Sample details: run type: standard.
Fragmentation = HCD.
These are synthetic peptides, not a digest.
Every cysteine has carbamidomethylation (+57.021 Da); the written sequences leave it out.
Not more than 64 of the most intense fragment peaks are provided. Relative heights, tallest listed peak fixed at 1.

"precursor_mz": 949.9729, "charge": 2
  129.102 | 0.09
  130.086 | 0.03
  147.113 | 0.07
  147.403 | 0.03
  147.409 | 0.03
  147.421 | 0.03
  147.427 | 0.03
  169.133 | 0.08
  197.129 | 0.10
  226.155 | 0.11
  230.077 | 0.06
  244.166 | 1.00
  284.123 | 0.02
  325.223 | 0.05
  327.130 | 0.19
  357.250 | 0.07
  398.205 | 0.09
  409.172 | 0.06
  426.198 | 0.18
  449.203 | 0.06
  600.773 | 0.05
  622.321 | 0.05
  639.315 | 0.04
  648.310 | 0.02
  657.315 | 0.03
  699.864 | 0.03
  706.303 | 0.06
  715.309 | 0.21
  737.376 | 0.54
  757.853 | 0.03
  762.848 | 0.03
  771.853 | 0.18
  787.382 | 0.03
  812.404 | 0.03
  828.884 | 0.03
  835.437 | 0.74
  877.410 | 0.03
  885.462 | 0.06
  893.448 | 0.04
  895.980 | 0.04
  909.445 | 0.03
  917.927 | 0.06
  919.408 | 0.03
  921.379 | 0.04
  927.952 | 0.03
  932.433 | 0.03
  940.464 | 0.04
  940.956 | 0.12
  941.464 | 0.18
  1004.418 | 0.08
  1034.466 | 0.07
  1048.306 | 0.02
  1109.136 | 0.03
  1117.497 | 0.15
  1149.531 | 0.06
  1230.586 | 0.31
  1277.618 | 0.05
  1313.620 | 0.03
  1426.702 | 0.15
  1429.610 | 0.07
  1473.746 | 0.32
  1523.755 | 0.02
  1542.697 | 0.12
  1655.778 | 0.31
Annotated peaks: 147.113: y1 +K; 244.166: y2 +P; 357.250: y3 +I; 1149.531: y9; 1277.618: y10 +K; 639.315: y10 2+; 1473.746: y12 +PV; 737.376: y12 2+; 835.437: y14 2+ +PV; 230.077: b2 +ND; 327.130: b3 +P; 426.198: b4 +V; 622.321: b6 +PV; 1429.610: b12; 715.309: b12 2+; 1542.697: b13 +L; 771.853: b13 2+; 1655.778: b14 +I; 129.102: y1-H2O; 130.086: y1-NH3; 226.155: y2-H2O; 409.172: b4-NH3; 706.303: b12-H2O 2+; 762.848: b13-H2O 2+; 398.205: a4; 941.464: parent-NH3 2+; 169.133: internal PV-CO; 197.129: internal PV; 325.223: internal PVK
Leading candidate: NDPVPVKCCETELIPK
Conf.: secure, 99%
Other possibilities: nothing close
Modifications: only the fixed ones
Calculated monoisotopic mass: 1897.9278 Da
Matched intensity: 73%
Backbone bonds with an ion: 9 of 15
Neutral mass: 1897.931 Da